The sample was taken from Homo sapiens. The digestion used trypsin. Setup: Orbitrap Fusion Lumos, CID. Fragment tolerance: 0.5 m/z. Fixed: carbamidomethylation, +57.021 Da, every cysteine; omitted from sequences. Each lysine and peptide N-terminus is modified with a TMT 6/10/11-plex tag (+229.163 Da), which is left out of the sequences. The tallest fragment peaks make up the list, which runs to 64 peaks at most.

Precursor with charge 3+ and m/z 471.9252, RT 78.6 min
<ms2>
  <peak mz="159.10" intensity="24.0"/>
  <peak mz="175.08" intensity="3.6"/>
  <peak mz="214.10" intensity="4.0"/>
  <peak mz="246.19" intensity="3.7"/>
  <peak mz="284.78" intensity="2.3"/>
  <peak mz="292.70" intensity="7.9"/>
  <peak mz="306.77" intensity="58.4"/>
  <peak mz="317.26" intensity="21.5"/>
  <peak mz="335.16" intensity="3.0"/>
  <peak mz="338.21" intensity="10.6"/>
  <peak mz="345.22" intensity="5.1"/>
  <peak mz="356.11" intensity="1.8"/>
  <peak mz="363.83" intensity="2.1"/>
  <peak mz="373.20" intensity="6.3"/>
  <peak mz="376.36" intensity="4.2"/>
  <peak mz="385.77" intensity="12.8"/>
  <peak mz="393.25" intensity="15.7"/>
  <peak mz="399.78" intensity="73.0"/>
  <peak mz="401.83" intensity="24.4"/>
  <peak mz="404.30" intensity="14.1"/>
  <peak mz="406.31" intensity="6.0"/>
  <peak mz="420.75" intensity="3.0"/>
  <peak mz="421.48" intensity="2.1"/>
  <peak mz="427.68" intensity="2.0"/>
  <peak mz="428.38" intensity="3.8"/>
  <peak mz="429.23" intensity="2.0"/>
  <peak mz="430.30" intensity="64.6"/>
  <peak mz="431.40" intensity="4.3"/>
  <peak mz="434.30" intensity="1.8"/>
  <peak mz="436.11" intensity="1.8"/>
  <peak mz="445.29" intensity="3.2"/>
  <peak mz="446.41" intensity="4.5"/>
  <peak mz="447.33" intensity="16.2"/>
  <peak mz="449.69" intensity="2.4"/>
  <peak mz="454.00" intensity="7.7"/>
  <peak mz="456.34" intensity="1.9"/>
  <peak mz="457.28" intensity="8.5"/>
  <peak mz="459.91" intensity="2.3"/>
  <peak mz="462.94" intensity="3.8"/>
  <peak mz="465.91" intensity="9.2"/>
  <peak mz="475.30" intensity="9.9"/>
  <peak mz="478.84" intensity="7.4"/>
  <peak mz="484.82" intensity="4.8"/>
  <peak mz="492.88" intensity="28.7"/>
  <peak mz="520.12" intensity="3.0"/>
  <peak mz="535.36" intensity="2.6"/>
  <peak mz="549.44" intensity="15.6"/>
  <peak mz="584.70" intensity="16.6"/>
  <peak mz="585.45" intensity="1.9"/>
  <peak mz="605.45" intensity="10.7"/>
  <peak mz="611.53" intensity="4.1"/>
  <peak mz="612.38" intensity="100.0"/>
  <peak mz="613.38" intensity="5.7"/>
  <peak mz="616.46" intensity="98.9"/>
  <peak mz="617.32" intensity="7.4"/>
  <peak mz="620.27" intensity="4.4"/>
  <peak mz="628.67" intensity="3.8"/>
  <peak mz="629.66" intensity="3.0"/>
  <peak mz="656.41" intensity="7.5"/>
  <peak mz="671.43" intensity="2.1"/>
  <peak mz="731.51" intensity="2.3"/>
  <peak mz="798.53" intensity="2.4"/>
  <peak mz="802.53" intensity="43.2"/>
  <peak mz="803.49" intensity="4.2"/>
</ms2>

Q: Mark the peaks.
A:
- 159.10: imm W
- 175.08: y1
- 246.19: y2
- 306.77: b4^2
- 317.26: y3 or b1
- 376.36: a2
- 399.78: b5^2
- 401.83: y6^2
- 404.30: b2
- 430.30: y4
- 431.40: y4 M+1
- 447.33: a3
- 457.28: b3-18
- 465.91: p-18^3
- 475.30: b3
- 492.88: b6^2
- 549.44: y9^2 or b7^2
- 584.70: b8^2
- 612.38: b4
- 613.38: b4 M+1
- 616.46: y5
- 617.32: y5 M+1
- 798.53: b5
- 802.53: y6
- 803.49: y6 M+1

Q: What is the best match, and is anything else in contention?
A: SSAHWWLAAR (99%)

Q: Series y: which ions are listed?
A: y1, y2, y4, y5 and y6.

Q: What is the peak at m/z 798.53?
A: m/z 798.53, ion b5, the first 5 residues (SSAHW), charge 1+.

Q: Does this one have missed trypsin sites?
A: It has none.

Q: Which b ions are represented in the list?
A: b2, b3, b4, b5, b6 and b8.